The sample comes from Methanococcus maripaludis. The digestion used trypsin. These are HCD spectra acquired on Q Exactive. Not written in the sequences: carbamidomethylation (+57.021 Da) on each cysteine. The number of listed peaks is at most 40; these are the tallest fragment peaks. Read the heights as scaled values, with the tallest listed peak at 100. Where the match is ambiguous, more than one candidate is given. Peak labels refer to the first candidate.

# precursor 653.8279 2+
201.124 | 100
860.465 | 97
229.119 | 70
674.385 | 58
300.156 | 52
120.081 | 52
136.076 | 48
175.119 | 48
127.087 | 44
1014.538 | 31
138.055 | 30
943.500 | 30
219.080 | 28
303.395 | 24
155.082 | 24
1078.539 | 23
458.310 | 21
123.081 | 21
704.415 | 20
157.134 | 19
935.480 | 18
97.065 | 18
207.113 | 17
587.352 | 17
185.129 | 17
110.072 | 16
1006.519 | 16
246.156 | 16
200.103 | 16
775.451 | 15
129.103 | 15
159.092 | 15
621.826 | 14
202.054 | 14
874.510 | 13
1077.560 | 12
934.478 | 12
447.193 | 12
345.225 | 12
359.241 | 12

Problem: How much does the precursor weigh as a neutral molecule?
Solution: The expression (m/z − 1.00728) × 2 evaluates to 1305.641 Da.

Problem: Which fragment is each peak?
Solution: 157.134 = internal IA-CO; 159.092 = imm W; 175.119 = y1; 185.129 = internal IA; 201.124 = a2; 219.080 = internal AM(+15.99); 229.119 = b2; 246.156 = y2; 300.156 = b3; 345.225 = y3; 447.193 = b4; 458.310 = y4; 587.352 = y5; 621.826 = prec-CH4SO^2+; 674.385 = y6; 860.465 = y7; 943.500 = y8-CH4SO; 1014.538 = y9-CH4SO; 1078.539 = y9

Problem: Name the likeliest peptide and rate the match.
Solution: DIAM(+15.99)WSEIVAR - 99%

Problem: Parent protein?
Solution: Phenylacetate-CoA ligase (HNP85_000374, A0A8T4H2Y1), residues 106 to 116 (not unique: other genes encoding it, 8).

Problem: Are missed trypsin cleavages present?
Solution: Missed sites: 0.

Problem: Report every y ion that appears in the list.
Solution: y1, y2, y3, y4, y5, y6, y7 and y9.

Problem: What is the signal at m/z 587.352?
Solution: The peak at m/z 587.352 belongs to y5, i.e. the last 5 residues (EIVAR), charge 1+.